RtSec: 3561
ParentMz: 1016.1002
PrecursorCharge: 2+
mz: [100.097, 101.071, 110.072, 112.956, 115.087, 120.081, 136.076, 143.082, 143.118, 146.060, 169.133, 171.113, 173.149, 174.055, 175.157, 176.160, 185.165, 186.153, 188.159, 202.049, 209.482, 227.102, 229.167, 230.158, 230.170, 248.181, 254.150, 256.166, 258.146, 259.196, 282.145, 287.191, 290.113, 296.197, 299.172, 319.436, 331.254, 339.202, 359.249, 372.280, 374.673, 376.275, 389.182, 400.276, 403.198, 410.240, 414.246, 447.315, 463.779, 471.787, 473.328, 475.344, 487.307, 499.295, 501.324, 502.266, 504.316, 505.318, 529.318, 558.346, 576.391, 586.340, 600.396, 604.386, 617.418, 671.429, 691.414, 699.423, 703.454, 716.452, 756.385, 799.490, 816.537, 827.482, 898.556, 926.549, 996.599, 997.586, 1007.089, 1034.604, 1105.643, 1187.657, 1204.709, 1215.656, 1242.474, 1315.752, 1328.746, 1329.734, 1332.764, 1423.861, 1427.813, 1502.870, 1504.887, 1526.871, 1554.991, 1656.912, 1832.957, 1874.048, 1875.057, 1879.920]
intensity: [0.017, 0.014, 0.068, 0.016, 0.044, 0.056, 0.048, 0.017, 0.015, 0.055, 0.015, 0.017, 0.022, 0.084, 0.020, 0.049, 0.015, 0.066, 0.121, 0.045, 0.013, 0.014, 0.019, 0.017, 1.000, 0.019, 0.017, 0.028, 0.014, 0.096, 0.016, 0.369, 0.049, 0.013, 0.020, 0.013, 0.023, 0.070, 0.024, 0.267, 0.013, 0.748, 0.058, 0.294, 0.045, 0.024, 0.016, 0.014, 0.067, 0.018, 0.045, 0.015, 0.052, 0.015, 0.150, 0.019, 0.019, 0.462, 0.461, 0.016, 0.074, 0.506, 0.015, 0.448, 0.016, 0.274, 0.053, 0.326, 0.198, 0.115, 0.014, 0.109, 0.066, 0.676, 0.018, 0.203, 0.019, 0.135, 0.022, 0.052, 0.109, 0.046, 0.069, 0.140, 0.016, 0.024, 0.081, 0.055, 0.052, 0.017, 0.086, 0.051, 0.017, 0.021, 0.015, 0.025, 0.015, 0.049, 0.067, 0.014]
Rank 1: (+229.16)-GLEGLQVAW(+31.99)LVVEK(+229.16)
Confidence: 90%
Modifications: a TMT 6/10/11-plex tag on the N-terminus, dioxidation on W9 and a TMT 6/10/11-plex tag on K14
Calculated monoisotopic mass: 2030.1818 Da
Precursor mass error: +2.0 ppm
Matched intensity: 81%
Backbone bonds with an ion: 13 of 13
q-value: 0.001
Organism: Mus musculus
Observed mass: 2030.186 Da
Order not fixed by the main ion series: none
Explained peaks:
376.275 → y(1)
505.318 → y(2)
604.386 → y(3)
703.454 → y(4)
816.537 → y(5)
1034.604 → y(6)
1105.643 → y(7)
1204.709 → y(8)
1332.764 → y(9)
1502.870 → y(11)
287.191 → b(1)
400.276 → b(2)
529.318 → b(3)
586.340 → b(4)
699.423 → b(5)
827.482 → b(6)
926.549 → b(7)
997.586 → b(8)
1215.656 → b(9)
1328.746 → b(10)
1427.813 → b(11)
1526.871 → b(12)
359.249 → y(1)-NH3
487.307 → y(2)-H2O
1315.752 → y(9)-NH3
259.196 → a(1)
372.280 → a(2)
501.324 → a(3)
558.346 → a(4)
671.429 → a(5)
799.490 → a(6)
898.556 → a(7)
1187.657 → a(9)
1007.089 → parent-H2O++
143.118 → int. GL-CO
171.113 → int. GL
290.113 → int. AW(+31.99)
299.172 → int. GLQ
389.182 → int. VAW(+31.99)
403.198 → int. AW(+31.99)L
502.266 → int. VAW(+31.99)L
101.071 → Q immonium
230.170 → tag ion

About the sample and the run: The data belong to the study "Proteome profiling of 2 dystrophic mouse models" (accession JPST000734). The material is from Mus musculus. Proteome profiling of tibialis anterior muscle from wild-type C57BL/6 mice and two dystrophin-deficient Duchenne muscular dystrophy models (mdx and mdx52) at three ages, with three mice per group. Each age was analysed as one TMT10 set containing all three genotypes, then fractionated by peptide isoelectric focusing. The sample: strain: C57BL/6 background; material: tibialis anterior muscle; health: mixed: healthy and Duchenne muscular dystrophy models; multiplexed genotypes: wild type, mdx, mdx52 (3 mice each); fraction: IEF fraction 51. Protein cleavage by trypsin. The measurements used Q Exactive as the mass spectrometer and HCD for fragmentation.